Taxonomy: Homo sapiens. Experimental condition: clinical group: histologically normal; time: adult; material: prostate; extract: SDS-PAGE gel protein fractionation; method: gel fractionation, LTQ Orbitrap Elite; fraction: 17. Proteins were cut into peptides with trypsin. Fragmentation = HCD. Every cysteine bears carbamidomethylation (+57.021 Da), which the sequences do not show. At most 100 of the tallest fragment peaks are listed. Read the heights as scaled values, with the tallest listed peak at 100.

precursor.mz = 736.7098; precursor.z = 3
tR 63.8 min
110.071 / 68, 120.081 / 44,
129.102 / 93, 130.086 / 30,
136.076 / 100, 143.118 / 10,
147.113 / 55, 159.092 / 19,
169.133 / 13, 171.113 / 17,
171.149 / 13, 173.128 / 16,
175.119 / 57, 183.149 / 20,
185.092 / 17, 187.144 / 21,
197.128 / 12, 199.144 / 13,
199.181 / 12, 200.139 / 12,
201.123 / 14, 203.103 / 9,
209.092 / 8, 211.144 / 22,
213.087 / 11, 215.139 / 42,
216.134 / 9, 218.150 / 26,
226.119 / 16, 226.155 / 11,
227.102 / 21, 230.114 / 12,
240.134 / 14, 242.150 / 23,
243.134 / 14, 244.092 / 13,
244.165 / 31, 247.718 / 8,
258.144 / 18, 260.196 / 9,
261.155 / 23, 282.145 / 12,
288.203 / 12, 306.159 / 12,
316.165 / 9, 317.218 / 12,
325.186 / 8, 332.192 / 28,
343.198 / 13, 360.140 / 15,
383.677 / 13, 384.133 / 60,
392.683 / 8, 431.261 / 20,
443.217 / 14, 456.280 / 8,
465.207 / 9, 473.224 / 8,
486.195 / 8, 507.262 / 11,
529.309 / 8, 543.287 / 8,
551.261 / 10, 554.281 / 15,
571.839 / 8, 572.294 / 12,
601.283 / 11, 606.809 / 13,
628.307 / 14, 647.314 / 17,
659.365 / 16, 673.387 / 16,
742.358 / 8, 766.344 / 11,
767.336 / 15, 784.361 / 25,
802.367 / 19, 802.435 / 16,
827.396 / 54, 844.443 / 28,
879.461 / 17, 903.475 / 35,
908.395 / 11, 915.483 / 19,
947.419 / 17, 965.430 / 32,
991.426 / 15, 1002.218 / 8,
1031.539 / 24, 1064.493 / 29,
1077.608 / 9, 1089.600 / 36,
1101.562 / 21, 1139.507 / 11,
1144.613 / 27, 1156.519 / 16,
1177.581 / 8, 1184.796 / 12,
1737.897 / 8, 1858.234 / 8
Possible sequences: {"[+42.0106]-KQGGSQSSYVLQTEELVANK": "99%"}
PTMs: acetylation on the N-terminus
Precursor error: +0.3 ppm
Matched intensity: 37%
Backbone bonds with an ion: 13 of 19
Matched peaks: 136.08 (imm(Y)); 129.10 (y1-H2O); 147.11 (y1); 903.48 (y8); 965.43 (b9); 130.09 (y1-NH3); 1064.49 (b10); 332.19 (y3); 1144.61 (y10); 784.36 (b8-H2O); 1031.54 (y9); 261.16 (y2); 431.26 (y4); 802.37 (b8); 171.11 (b1); 947.42 (b9-H2O); 802.44 (y7); 673.39 (y6); 360.14 (int. TEE); 628.31 (b6); 343.20 (int. LQT); 282.15 (b2-NH3); 507.26 (y9-H2O++); 143.12 (a1); 216.13 (y4++); 473.22 (int. TEEL); 392.68 (b8-H2O++); 325.19 (int. LQT-H2O); 1177.58 (b11)